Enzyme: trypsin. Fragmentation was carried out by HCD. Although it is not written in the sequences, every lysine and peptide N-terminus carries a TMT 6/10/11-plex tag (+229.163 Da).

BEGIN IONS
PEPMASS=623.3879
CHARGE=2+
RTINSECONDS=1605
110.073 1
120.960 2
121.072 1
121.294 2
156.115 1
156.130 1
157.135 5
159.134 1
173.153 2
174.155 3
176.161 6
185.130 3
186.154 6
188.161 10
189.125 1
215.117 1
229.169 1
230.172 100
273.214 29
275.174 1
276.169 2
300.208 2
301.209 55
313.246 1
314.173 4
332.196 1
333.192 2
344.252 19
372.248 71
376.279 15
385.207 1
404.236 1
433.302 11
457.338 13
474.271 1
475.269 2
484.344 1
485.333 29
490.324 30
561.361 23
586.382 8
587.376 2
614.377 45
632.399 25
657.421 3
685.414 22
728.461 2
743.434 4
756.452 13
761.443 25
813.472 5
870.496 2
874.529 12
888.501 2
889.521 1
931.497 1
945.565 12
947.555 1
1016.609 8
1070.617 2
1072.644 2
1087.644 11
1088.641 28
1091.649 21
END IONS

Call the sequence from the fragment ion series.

Since the precursor at m/z 623.3879 has charge 2+, its neutral mass is 1244.761 Da.

Take water plus a proton (19.018) as the start and read the y series from the C-terminus:
y1 376.279: +357.261 = K(+229.16)
y2 433.302: +57.023 = G
y3 490.324: +57.022 = G
y4 561.361: +71.037 = A
y5 632.399: +71.038 = A
y6 761.443: +129.044 = E
y7 874.529: +113.086 = L/I
y8 945.565: +71.036 = A
The whole peptide (MH+) lies 300.20 above the last y ion, matching A with the terminal +229.16

b series from the N-terminal end, starting value H+ (1.007):
b1 301.209: +300.202 = A with the terminal +229.16
b2 372.248: +71.039 = A
b3 485.333: +113.085 = L/I
b4 614.377: +129.044 = E
b5 685.414: +71.037 = A
b6 756.452: +71.038 = A
b7 813.472: +57.020 = G
b8 870.496: +57.024 = G
Taking water and the last b ion from MH+ leaves 357.26 = K(+229.16)

The peptide AAIEAAGGK is the match, with a theoretical mass of 1244.749 Da. Telling L from I takes more than these masses.

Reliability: near certain, 99%
Peaks accounted for: [(230.172, "cleaved tag"), (372.248, "b2"), (301.209, "b1"), (614.377, "b4"), (490.324, "y3"), (273.214, "a1"), (485.333, "b3"), (632.399, "y5"), (761.443, "y6"), (561.361, "y4"), (685.414, "b5"), (344.252, "a2"), (376.279, "y1"), (756.452, "b6"), (457.338, "a3"), (874.529, "y7"), (945.565, "y8"), (433.302, "y2"), (586.382, "a4"), (157.135, "internal AI-28"), (813.472, "b7"), (314.173, "internal AIE"), (743.434, "y6-18"), (657.421, "a5"), (185.130, "internal AI"), (870.496, "b8"), (728.461, "a6")]